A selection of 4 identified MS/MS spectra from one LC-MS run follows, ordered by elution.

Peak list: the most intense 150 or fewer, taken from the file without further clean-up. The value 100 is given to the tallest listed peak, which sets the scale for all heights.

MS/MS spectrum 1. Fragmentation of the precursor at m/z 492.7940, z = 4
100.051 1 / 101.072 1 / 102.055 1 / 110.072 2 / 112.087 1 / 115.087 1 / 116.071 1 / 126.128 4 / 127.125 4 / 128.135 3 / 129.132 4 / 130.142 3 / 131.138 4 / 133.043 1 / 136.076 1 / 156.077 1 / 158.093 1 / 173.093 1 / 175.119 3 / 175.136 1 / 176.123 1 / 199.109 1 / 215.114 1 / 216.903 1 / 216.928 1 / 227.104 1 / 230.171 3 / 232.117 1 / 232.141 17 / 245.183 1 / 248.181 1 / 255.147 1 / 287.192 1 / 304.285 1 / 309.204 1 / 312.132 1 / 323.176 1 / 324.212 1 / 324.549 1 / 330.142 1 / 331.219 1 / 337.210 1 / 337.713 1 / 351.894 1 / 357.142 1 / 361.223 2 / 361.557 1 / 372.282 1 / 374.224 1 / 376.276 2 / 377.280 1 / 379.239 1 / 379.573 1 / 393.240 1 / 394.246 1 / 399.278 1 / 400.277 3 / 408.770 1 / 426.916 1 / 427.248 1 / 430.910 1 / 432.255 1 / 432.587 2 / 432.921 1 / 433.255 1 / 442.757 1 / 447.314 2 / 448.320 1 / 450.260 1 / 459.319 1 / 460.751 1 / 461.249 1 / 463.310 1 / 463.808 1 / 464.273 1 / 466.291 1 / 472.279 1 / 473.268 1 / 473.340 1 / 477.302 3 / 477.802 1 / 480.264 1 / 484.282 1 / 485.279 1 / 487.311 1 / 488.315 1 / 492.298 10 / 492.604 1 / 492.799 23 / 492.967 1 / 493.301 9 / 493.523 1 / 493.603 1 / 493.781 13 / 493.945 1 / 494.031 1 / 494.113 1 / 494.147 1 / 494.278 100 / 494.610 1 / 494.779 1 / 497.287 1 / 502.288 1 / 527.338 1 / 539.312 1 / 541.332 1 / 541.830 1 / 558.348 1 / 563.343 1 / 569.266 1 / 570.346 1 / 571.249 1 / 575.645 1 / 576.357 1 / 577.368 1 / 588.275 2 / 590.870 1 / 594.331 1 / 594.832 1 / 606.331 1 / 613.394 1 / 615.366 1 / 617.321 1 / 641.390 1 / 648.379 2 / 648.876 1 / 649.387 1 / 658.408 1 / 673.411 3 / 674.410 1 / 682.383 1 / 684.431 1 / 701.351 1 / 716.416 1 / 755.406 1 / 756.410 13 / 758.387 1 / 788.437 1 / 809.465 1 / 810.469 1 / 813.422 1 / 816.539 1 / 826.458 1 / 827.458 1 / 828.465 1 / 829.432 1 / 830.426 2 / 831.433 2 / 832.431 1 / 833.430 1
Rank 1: (+229.16)-K(+229.16)TQHQVDPEAK(+229.16) [confident]
Formula: C78[13C]12H149N20[15N]3O25; Matched intensity: 18%; Residues whose order the peaks leave open: K1-Q3
Matched peaks: 101.072 (imm Q); 102.055 (imm E); 110.072 (imm H); 126.128 (reporter); 127.125 (reporter); 128.135 (reporter); 129.132 (reporter); 130.142 (reporter); 131.138 (reporter); 230.171 (tag ion); 337.210 (y4 2+); 337.713 (y4 2+ isotope); 361.223 (b5 3+); 361.557 (b5 3+ isotope); 376.276 (y1); 377.280 (y1 isotope); 408.770 (b3 2+); 432.587 (b7 3+); 432.921 (b7 3+ isotope); 433.255 (b7 3+ 2nd isotope); 447.314 (y2); 448.320 (y2 isotope); 477.302 (b4 2+); 477.802 (b4 2+ isotope); 541.332 (b5 2+); 541.830 (b5 2+ isotope); 558.348 (y3-H2O); 576.357 (y3); 590.870 (b6 2+); 648.379 (b7 2+); 648.876 (b7 2+ isotope); 673.411 (y4); 674.410 (y4 isotope); 788.437 (y5); 816.539 (b3)

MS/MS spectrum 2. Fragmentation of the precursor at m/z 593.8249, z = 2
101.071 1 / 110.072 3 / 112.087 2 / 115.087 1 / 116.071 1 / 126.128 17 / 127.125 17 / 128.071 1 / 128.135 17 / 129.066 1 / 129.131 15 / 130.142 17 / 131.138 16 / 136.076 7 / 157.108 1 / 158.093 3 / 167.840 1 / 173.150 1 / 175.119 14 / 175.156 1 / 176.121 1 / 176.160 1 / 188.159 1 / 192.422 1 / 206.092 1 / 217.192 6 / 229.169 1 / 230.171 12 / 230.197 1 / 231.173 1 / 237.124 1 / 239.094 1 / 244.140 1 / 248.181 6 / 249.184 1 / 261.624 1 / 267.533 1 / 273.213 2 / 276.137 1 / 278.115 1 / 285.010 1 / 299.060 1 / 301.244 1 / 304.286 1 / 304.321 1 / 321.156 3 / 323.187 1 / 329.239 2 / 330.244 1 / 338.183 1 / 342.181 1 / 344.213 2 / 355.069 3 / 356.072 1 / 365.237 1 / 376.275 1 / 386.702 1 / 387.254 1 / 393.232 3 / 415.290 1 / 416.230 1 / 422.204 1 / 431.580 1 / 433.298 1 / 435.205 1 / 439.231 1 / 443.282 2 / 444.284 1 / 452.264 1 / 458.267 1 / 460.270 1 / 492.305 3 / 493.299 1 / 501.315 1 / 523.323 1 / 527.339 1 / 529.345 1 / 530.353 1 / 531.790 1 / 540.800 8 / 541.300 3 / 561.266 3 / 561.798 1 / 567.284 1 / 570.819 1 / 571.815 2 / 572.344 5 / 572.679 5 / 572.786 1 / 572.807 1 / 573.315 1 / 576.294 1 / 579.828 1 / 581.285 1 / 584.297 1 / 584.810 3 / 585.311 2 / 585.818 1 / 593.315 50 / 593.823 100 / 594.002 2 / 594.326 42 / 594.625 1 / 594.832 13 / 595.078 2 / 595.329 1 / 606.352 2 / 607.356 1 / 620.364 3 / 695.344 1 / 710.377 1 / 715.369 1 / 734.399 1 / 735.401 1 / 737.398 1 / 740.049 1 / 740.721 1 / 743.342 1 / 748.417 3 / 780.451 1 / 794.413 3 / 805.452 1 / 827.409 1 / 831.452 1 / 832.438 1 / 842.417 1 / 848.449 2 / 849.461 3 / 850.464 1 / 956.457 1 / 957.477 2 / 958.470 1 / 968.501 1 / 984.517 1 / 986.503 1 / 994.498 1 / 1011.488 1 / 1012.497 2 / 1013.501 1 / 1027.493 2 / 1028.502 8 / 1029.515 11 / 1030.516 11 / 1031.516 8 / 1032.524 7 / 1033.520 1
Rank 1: (+229.16)-YVQQTYR [confident]
Formula: C51[13C]4H84N13[15N]O15; Matched intensity: 60%; Residues whose order the peaks leave open: none
Matched peaks: 101.071 (imm Q); 112.087 (imm R-NH3); 126.128 (reporter); 127.125 (reporter); 128.135 (reporter); 129.131 (reporter); 130.142 (reporter); 131.138 (reporter); 136.076 (imm Y); 157.108 (y1-H2O); 158.093 (y1-NH3); 175.119 (y1); 176.121 (y1 isotope); 230.171 (tag ion); 231.173 (tag ion isotope); 321.156 (y2-NH3); 338.183 (y2); 365.237 (a1); 393.232 (b1); 422.204 (y3-NH3); 439.231 (y3); 492.305 (b2); 567.284 (y4); 584.810 (prec-H2O 2+); 585.311 (prec-H2O 2+ isotope); 593.823 (prec 2+); 594.326 (prec 2+ isotope); 594.832 (prec 2+ 2nd isotope); 595.329 (prec 2+ 3rd isotope); 620.364 (b3); 695.344 (y5); 748.417 (b4); 794.413 (y6); 831.452 (b5-H2O); 832.438 (b5-NH3); 849.461 (b5); 850.464 (b5 isotope); 994.498 (b6-H2O)

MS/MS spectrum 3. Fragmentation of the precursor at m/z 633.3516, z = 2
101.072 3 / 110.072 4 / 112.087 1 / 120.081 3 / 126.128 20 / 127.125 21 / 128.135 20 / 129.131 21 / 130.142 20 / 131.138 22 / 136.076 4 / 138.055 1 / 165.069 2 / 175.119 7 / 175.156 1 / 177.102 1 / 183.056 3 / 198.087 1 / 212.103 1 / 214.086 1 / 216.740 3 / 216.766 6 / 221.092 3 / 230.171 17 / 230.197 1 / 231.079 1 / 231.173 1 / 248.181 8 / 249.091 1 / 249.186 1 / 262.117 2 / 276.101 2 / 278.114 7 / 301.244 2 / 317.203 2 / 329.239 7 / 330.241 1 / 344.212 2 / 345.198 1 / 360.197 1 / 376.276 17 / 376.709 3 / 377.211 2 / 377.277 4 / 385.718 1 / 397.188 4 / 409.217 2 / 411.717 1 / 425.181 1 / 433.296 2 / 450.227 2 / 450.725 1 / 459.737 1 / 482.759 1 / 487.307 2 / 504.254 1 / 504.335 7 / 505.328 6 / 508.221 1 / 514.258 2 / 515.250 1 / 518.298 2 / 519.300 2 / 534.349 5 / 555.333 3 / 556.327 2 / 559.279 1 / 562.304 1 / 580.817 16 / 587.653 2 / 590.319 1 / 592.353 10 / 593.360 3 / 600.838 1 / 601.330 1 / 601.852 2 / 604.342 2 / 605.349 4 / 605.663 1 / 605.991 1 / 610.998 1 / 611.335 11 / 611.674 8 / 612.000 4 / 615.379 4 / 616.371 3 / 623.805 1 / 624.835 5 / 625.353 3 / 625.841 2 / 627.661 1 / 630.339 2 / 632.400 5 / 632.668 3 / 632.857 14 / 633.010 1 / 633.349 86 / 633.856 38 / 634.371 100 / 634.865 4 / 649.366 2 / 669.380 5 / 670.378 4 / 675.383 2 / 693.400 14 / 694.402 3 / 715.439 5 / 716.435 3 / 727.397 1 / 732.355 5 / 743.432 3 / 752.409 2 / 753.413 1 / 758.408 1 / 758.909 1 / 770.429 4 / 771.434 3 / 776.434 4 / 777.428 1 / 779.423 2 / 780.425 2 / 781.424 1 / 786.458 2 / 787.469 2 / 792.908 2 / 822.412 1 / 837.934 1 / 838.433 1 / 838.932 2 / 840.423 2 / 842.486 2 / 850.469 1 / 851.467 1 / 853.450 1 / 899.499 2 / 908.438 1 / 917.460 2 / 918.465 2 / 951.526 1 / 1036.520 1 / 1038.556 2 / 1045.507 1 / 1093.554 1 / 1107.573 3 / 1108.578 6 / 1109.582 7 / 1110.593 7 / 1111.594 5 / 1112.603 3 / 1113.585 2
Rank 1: (+229.16)-NC(+57.02)LDTGK(+229.16) [fairly confident]
Formula: C47[13C]8H94N12[15N]2O17S; Matched intensity: 39%; Residues whose order the peaks leave open: C2-L3
Matched peaks: 126.128 (reporter); 127.125 (reporter); 128.135 (reporter); 129.131 (reporter); 130.142 (reporter); 131.138 (reporter); 230.171 (tag ion); 231.173 (tag ion isotope); 344.212 (b1); 376.276 (y1); 377.277 (y1 isotope); 433.296 (y2); 534.349 (y3); 624.835 (prec-NH3 2+); 633.349 (prec 2+); 633.856 (prec 2+ isotope); 649.366 (y4); 732.355 (b4)

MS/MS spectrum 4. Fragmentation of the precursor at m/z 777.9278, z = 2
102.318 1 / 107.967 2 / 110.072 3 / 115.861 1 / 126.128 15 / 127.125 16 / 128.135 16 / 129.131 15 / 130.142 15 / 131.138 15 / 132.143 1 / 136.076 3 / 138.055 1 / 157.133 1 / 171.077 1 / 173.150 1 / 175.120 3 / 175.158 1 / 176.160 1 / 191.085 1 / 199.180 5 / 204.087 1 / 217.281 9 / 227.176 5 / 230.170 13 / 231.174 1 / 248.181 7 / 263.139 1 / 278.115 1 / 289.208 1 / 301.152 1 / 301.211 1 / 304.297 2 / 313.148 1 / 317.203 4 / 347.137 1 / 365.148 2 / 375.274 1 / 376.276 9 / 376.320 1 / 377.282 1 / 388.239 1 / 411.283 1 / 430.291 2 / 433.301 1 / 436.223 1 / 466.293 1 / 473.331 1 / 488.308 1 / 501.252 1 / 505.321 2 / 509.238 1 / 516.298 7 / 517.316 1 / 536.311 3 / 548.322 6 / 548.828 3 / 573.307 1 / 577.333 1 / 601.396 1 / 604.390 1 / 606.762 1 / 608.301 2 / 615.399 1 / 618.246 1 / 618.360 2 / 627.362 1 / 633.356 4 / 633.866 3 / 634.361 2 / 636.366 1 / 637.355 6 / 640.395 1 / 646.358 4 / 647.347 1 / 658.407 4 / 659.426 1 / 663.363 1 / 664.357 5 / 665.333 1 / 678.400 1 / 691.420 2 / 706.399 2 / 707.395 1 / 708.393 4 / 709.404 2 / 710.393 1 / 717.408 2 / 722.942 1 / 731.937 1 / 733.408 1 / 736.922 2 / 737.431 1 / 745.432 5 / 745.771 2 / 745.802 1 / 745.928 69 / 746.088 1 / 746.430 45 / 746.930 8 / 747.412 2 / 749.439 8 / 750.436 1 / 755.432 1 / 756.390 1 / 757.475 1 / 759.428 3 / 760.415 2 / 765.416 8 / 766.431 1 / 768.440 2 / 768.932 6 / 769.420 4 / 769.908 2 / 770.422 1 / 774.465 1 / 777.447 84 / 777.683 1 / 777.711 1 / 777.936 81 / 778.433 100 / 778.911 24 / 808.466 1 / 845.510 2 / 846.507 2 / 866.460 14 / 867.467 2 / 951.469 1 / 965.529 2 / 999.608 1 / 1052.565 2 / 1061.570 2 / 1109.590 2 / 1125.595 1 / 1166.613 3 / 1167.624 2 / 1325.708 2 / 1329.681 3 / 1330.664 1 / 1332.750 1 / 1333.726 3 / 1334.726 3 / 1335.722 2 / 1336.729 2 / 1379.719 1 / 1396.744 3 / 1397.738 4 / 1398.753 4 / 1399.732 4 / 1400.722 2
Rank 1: (+229.16)-SLSEAM(+15.99)SVEK(+229.16) [fairly confident]
Formula: C60[13C]8H117N13[15N]2O23S; Matched intensity: 33%; Residues whose order the peaks leave open: none
Matched peaks: 126.128 (reporter); 127.125 (reporter); 128.135 (reporter); 129.131 (reporter); 130.142 (reporter); 131.138 (reporter); 132.143 (reporter isotope); 230.170 (tag ion); 231.174 (tag ion isotope); 289.208 (a1); 317.203 (b1); 376.276 (y1); 377.282 (y1 isotope); 430.291 (b2); 505.321 (y2); 517.316 (b3); 604.390 (y3); 646.358 (b4); 691.420 (y4); 717.408 (b5); 745.928 (prec-CH4SO 2+); 746.430 (prec-CH4SO 2+ isotope); 746.930 (prec-CH4SO 2+ 2nd isotope); 768.932 (prec-H2O 2+); 769.420 (prec-NH3 2+); 951.469 (b7); 1061.570 (y8-CH4SO)

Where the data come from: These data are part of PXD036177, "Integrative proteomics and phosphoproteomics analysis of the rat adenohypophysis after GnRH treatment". Source species: Rattus norvegicus. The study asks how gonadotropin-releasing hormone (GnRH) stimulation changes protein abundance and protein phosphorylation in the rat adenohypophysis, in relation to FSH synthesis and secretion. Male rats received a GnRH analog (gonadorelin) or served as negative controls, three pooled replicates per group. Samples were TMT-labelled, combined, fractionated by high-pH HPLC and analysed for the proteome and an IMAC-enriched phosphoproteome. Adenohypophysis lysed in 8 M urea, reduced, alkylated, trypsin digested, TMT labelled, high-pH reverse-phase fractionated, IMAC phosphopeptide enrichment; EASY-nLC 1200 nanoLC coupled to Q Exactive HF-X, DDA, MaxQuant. Protease: trypsin. Ion dissociation was performed by HCD.